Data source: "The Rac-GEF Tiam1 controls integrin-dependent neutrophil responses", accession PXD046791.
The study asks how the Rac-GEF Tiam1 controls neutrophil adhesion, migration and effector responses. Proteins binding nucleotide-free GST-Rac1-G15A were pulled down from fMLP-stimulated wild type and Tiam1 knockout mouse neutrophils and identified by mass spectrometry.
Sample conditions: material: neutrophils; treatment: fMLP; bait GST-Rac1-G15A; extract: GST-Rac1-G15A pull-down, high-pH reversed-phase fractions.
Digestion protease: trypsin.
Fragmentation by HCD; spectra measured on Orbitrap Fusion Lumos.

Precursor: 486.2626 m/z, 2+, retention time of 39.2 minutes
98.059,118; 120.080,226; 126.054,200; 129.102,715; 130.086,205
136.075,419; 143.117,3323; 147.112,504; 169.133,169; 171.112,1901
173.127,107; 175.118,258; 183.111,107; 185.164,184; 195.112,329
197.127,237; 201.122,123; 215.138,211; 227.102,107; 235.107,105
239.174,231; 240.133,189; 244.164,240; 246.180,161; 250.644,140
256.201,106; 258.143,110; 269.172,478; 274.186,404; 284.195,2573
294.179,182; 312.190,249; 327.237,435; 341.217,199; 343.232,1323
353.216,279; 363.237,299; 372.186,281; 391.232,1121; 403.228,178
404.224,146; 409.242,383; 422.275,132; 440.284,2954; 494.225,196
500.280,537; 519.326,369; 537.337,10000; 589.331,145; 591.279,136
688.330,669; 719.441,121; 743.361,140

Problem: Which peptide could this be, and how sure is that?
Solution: AVLC(triox)PPPVK - 90%

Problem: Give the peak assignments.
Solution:
mz,ion
129.102,y1-H2O+
130.086,y1-NH3+
143.117,a2+
147.112,y1+
169.133,internal PV-CO
171.112,b2+
195.112,internal PP
197.127,internal PV
246.180,y2+
256.201,a3+
269.172,y5++
284.195,b3+
294.179,internal PPV
343.232,y3+
391.232,internal PPPV
422.275,y4-H2O+
440.284,y4+
537.337,y5+
688.330,y6+

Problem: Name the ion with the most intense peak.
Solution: m/z: 537.337 | Ion: y5+ | Description: the last 5 residues (PPPVK), charge 1+

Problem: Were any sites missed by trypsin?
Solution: There are none.

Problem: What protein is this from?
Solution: Ras-related C3 botulinum toxin substrate 1 (Rac1, P63001), residues 175 to 183 (other genes whose proteins hold it: 1).

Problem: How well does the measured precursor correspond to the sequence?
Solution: We calculate m/z 486.2652, so the error is -5.3 ppm.